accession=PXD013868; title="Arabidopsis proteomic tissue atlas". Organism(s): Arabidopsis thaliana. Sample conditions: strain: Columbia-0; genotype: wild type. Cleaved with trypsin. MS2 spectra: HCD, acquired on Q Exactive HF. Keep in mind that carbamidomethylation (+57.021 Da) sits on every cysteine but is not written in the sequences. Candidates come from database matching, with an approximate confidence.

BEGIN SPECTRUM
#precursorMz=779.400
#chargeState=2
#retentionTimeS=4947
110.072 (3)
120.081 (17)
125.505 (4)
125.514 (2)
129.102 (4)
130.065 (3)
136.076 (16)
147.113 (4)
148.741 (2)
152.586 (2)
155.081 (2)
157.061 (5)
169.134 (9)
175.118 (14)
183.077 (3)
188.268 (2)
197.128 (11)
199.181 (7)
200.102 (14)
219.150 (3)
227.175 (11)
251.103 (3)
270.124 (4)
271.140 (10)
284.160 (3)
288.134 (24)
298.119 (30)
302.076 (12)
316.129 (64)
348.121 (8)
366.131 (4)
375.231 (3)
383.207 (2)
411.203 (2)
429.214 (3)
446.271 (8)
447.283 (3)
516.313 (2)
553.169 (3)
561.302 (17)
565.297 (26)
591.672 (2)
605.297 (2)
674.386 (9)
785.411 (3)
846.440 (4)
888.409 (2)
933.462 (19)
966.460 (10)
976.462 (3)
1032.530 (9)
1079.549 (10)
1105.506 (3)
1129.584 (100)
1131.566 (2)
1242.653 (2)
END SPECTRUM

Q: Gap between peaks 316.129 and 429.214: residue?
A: Observed 113.085, residue mass 113.084, matched to leucine or isoleucine (L/I).

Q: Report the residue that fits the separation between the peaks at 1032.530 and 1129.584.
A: Subtraction gives 97.054, which matches the residue mass of proline (P) (97.053).

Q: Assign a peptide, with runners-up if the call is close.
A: EWIPVSSNEIIDR [confident]

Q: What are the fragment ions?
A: [(1129.58, "y10"), (316.13, "b2"), (298.12, "b2-18"), (565.30, "y10^2+"), (288.13, "a2"), (933.46, "y8"), (175.12, "y1"), (197.13, "int. PV"), (227.18, "int. II"), (169.13, "int. PV-28"), (1032.53, "y9"), (199.18, "int. II-28"), (846.44, "y7"), (429.21, "b3"), (284.16, "int. PVS"), (411.20, "b3-18"), (516.31, "y4")]